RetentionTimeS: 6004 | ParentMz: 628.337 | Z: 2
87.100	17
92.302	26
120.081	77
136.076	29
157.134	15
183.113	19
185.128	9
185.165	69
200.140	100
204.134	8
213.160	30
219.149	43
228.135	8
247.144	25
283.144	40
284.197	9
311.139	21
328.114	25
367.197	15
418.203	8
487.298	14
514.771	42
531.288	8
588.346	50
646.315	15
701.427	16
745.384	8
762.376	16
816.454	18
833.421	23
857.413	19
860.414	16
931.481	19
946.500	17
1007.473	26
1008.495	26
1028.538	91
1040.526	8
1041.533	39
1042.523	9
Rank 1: NLPDDITAALGR - 99%
Monoisotopic mass: 1254.6568 Da
Explained intensity: 36%
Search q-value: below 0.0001
Organism: Mus musculus
Neutral mass: 1254.659 Da
Order not fixed by the main ion series: N1-L2, A8-R12
Annotation: 200.14 a2; 228.14 b2; 328.11 int(PDD); 487.30 y5; 514.77 y10^2+; 588.35 y6; 701.43 y7; 816.45 y8; 931.48 y9; 1028.54 y10
Likely also present: VFFDVDIGGER/2 at m/z 627.31, with 247.14 b2; 418.20 y4; 531.29 y5; 646.32 y6; 745.38 y7; 860.41 y8; 1007.47 y9

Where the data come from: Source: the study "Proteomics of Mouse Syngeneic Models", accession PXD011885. Source organism: Mus musculus. Proteolysis: trypsin. Acquisition details: instrument Q Exactive, fragmentation HCD.